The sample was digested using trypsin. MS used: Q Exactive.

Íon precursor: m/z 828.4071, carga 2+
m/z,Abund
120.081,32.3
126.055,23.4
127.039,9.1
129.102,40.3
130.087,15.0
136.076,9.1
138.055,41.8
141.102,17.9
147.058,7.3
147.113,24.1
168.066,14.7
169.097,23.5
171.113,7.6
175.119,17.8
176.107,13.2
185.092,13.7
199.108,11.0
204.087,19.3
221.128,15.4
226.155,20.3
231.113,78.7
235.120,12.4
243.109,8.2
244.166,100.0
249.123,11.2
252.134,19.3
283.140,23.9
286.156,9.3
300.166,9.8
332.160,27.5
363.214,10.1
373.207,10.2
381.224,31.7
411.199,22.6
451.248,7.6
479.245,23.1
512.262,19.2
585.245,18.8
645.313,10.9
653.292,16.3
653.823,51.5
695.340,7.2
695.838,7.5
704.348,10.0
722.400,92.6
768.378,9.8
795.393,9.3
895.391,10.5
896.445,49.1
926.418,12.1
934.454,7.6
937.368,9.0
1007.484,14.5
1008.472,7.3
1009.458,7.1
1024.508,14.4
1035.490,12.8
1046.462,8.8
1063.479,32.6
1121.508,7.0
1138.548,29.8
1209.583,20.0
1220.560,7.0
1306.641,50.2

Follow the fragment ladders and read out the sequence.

The precursor m/z of 828.4071 at charge 2+ translates to a neutral mass of 1654.800 Da.

y fragments, read from the C-terminus, starting with one water and one proton (19.018):
y1 147.113: +128.095 = K
y2 244.166: +97.053 = P
y3 381.224: +137.058 = H
y4 512.262: +131.038 = M
y6 722.400: +210.138 = a gap that fits L/I + P (order open)
y(n) 896.445: +174.045 = a gap consistent with S + S
y(n) 1024.508: +128.063 = Q
y(n) 1138.548: +114.040 = N
y(n) 1209.583: +71.035 = A
y(n) 1306.641: +97.058 = P
The last y ion falls 349.17 short of MH+, which corresponds to a gap that this step does not resolve

From these steps alone: <349.17>PANQ<174.045><210.138>MHPK.

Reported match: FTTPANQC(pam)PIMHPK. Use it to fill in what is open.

- FTT: calculated 349.164, observed 349.17
- C(pam): calculated 174.046, observed 174.045
- PI: calculated 210.137, observed 210.138
Calculated mass 1654.796 Da; observed 1654.800 Da.

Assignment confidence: highly likely
Peak assignments: 120.081 imm. F; 129.102 y1-H2O; 130.087 y1-NH3; 141.102 int(PA-CO); 147.113 y1; 169.097 int(PA); 171.113 int(TP-CO); 199.108 int(TP); 221.128 a2; 226.155 y2-H2O; 231.113 b2-H2O; 235.120 int(HP); 243.109 int(NQ); 244.166 y2; 249.123 b2; 283.140 int(PAN); 332.160 b3-H2O; 363.214 y3-H2O; 381.224 y3; 411.199 int(PANQ); 479.245 int(PIMH); 512.262 y4; 585.245 int(PANQC(pam)); 645.313 y11-NH3(2+); 653.823 y11(2+); 695.340 y12-H2O(2+); 695.838 y12-NH3(2+); 704.348 y12(2+); 722.400 y6; 896.445 y7; 1007.484 y8-NH3; 1024.508 y8; 1138.548 y9; 1209.583 y10; 1306.641 y11